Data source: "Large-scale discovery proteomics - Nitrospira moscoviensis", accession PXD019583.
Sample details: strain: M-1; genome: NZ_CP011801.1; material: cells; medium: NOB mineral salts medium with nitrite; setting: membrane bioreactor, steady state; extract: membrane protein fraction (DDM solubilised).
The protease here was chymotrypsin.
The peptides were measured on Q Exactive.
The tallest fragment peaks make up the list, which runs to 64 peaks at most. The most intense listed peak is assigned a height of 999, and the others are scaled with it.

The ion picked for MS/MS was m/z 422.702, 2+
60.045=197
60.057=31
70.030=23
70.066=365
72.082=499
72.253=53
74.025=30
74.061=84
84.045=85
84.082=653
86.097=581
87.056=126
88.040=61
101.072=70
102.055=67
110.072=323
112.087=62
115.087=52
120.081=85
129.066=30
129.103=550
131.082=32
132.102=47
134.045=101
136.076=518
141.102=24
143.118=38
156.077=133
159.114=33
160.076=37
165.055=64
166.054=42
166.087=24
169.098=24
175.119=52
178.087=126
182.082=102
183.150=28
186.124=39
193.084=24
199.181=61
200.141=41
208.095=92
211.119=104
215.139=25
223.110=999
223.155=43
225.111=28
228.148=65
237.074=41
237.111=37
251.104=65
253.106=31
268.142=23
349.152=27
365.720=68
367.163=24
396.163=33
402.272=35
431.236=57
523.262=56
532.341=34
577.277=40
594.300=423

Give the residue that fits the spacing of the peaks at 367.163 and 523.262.
Gap of 156.099 observed, consistent with residue mass 156.101 for arginine (R).

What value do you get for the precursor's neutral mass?
A neutral mass of 843.389 Da follows from (m/z − 1.00728) × 2.

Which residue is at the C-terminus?
Residue: tyrosine (Y).

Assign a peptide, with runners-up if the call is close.
SYARQGY (confidence 0.95)

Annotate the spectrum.
mz,ion
223.110,a2+
136.076,Y immonium
594.300,y5+
60.045,a1+
182.082,y1+
84.045,Q-NH3 immonium
101.072,Q immonium
251.104,b2+
112.087,R-NH3 immonium
523.262,y4+
577.277,y5-NH3+
349.152,y3-H2O+
367.163,y3+